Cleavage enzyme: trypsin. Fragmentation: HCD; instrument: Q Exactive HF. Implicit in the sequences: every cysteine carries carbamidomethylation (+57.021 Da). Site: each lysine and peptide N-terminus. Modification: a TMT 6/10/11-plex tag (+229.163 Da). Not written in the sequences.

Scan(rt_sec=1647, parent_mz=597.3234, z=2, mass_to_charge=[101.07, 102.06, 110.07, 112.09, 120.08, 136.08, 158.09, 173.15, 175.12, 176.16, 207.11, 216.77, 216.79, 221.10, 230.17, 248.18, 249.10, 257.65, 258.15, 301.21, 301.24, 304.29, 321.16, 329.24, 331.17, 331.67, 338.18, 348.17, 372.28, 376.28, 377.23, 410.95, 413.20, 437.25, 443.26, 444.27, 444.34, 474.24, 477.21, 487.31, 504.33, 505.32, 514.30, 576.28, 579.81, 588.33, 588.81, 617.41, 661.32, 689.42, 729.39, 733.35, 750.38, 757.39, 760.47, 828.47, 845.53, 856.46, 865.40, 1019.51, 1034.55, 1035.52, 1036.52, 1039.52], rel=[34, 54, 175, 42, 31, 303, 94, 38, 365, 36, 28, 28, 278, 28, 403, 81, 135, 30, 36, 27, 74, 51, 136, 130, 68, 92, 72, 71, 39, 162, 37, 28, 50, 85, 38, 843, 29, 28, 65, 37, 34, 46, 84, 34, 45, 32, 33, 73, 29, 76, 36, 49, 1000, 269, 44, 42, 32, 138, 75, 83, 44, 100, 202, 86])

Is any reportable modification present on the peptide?
None.

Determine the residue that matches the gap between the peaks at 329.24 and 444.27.
For a gap of 115.03, the match is aspartate (D), with residue mass 115.03.

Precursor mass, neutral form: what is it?
1192.632 Da; that is (m/z − 1.00728) times 2.

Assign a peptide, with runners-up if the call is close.
VDPSEVYR [0.99]

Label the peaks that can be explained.
- 750.38: y6
- 444.27: b2
- 230.17: cleaved tag
- 175.12: y1
- 136.08: imm(Y)
- 757.39: b5
- 856.46: b6
- 321.16: y2-NH3
- 329.24: b1
- 158.09: y1-NH3
- 437.25: y3
- 865.40: y7
- 301.24: a1
- 338.18: y2
- 102.06: imm(E)
- 413.20: int(PSEV)
- 733.35: y6-NH3
- 112.09: imm(R-NH3)
- 828.47: a6
- 729.39: a5
- 588.81: prec-NH3++

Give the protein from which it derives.
ATP-binding cassette sub-family A member 2 (Abca2, Q9ESR9), residues 184 to 191.

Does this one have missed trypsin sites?
There are none.